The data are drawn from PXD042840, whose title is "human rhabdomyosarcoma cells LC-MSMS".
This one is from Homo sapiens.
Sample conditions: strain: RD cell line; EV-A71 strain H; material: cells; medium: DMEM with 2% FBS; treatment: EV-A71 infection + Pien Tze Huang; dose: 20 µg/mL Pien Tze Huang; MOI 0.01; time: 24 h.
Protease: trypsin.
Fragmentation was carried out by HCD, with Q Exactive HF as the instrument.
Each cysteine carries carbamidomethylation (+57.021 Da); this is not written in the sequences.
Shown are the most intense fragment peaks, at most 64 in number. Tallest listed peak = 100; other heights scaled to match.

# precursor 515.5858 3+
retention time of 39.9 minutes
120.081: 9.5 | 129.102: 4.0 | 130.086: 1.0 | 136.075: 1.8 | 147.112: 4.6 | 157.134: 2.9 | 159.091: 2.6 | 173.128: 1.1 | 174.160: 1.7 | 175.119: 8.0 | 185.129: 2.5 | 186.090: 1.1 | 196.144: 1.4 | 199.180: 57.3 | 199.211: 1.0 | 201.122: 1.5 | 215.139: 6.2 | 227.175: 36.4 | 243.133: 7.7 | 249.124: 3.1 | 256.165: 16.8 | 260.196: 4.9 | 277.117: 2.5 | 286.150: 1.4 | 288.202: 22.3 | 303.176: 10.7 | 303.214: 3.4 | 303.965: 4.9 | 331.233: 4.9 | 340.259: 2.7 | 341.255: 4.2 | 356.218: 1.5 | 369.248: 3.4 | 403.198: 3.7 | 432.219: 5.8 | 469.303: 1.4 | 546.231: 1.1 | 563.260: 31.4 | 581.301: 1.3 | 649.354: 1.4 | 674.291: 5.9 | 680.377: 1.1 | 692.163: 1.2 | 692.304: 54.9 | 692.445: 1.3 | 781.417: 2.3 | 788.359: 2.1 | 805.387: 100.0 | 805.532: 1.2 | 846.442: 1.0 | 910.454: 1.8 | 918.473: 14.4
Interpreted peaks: 175.119 y1 +R, 303.214 y2 +K, 581.301 y4 +YD, 680.377 y5 +V, 781.417 y6 +T, 910.454 y7 +E, 277.117 b2 +FE, 249.124 a2, 120.081 F immonium, 136.075 Y immonium, 159.091 W immonium
Candidate: FEATWETVYDKR (90%)
Mods: none
Formula: C71H101N17O22
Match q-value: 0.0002
Source protein: Adhesion G protein-coupled receptor L2 (ADGRL2, O95490)
Protein positions: 298-309
Observed mass: 1543.736 Da
Order not fixed by the main ion series: F1-E2, A3-W5, Y9-D10
Another precursor seems to contribute: LLIEMEQR/2 at m/z 516.28, with 227.175 b2, 303.176 y2, 340.259 b3, 432.219 y3, 469.303 b4, 563.260 y4, 692.304 y5, 805.387 y6, 918.473 y7